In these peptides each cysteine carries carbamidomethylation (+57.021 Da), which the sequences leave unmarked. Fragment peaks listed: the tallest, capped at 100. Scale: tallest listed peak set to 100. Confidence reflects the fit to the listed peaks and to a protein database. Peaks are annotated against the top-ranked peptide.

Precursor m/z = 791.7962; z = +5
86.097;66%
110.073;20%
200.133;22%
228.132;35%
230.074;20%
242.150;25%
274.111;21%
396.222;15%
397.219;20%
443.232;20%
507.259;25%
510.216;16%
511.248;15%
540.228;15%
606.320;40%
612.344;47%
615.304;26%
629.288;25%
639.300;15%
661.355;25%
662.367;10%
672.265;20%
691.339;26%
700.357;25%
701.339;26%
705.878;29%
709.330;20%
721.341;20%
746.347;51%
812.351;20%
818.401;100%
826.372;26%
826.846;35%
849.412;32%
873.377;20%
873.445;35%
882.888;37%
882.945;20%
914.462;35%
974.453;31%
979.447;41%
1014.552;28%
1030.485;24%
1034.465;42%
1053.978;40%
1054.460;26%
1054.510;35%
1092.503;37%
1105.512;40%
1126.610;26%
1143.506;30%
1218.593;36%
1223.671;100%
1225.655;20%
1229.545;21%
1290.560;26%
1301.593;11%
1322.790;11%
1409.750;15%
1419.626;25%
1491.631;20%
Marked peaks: 629.288 = y5, 914.462 = y8 +LTA, 507.259 = y9++ +V, 1126.610 = y10 +I, 1223.671 = y11 +P, 612.344 = y11++, 1409.750 = y13 +SV, 691.339 = b5, 979.447 = b7 +QC, 1092.503 = b8 +L, 746.347 = b11++ +HFD, 882.888 = b13++ +CL, 1053.978 = b17++, 849.412 = b21+++, 86.097 = immonium L/I, 110.073 = immonium H
ID: EREYLQCLHFDCLLDGGVINLSVPIVLTATHEDK
Match confidence: very likely
Molecular formula: C174H276N46O55S2
Monoisotopic mass: 3953.9656 Da
Share of listed intensity explained: 35%
Cleavages seen: 12 of 33
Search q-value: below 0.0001
Precursor neutral mass: 3953.945 Da
Order not shown by the fragments: E1-L5, Q6-C7, H9-D11, C12-L13, L14-G17, V18-L21, S22-V23, L27-A29, T30-K34

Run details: Sample source (organism): Homo sapiens. Proteolytic enzyme: trypsin. MS instrument: TripleTOF 5600.